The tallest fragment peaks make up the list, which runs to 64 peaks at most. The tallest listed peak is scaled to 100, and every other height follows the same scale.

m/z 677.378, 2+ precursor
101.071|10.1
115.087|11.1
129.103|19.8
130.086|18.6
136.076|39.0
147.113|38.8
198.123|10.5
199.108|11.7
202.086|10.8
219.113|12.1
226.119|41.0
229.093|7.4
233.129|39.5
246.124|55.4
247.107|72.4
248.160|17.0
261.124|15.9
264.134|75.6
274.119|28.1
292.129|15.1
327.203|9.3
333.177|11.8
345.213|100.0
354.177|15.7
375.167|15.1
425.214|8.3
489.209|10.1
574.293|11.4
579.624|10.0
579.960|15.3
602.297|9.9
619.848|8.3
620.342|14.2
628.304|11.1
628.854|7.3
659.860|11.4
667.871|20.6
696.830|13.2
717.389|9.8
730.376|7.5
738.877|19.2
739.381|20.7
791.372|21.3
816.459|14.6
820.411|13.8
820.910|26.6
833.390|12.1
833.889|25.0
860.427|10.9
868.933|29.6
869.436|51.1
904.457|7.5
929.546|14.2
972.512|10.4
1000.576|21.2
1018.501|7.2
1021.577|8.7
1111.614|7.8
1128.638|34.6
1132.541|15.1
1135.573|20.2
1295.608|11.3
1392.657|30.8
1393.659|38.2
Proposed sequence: PQQALVIRDGEK (prob. 99%)
Modified residues: none; Explained intensity: 23%; Bonds covered: 8 of 11; Termini: one end was not made by the enzyme; Order not shown by the fragments: I7-D9, G10-E11
Interpreted peaks:
- Imm-Q, 101.071
- y1-H2O+, 129.103
- y1-NH3+, 130.086
- y1+, 147.113
- a2+, 198.123
- b2+, 226.119
- y3+, 333.177
- b3+, 354.177
- b4+, 425.214
- y11-H2O++, 619.848
- b6-NH3+, 620.342
- y11++, 628.854
- y6+, 717.389
- y7+, 816.459
- y8+, 929.546
- y9+, 1000.576
- b9+, 1021.577
- y10-NH3+, 1111.614
- y10+, 1128.638

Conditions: Sample: Mus musculus. Sample details: strain: C57BL/10J; extract: SDS lysate, MED FASP LysC and trypsin digest. The digestion used trypsin. The spectra come from Q Exactive HF, and fragmentation was by HCD.